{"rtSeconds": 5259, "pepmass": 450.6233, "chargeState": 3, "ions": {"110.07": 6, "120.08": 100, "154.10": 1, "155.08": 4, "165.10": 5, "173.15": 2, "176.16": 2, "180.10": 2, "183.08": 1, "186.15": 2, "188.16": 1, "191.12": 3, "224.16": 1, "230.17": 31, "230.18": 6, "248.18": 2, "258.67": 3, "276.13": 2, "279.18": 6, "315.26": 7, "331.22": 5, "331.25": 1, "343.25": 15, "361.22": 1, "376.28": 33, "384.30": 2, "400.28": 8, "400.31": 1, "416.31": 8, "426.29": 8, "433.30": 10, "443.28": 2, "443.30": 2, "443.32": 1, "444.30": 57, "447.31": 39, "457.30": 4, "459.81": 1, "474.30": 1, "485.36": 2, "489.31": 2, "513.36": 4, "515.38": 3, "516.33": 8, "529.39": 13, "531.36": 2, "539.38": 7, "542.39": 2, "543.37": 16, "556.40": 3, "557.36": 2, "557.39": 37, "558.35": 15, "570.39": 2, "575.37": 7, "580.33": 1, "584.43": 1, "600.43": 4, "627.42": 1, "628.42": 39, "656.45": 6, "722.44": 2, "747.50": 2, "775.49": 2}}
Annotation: imm F = 120.08 | b(2) = 444.30 | y(2) = 447.31 | b(4) = 628.42 | b(3) = 557.39 | y(1) = 376.28 | whole tag = 230.17 | b(1) = 343.25 | y(3)-NH3 = 558.35 | a(3) = 529.39 | b(2)-H2O = 426.29 | a(2) = 416.31 | y(3) = 575.37 | b(3)-H2O = 539.38 | a(1) = 315.26 | a(4) = 600.43 | int. FQ = 276.13 | b(5) = 775.49 | a(5) = 747.50 | y(4) = 722.44 | y(3)-H2O = 557.36 | y(2)(2+) = 224.16
Peptide call: [+229.1629]-LTIAFQAK[+229.1629] [99%]
Modified residues: a TMT 6/10/11-plex tag on the N-terminus and a TMT 6/10/11-plex tag on K8
Elemental formula: C58[13C]8H110N12[15N]2O15
Precursor error: -0.3 ppm
Intensity explained: 75%
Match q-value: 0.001
Protein's organism: Homo sapiens
Neutral mass: 1348.848 Da
Order not shown by the fragments: none

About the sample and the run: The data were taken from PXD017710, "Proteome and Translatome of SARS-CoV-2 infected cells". Sample source (organism): Homo sapiens. Sample details: run type: fraction series; material: cells; fraction: 8. The sample was digested using trypsin. Fragmentation: HCD; instrument: Q Exactive HF.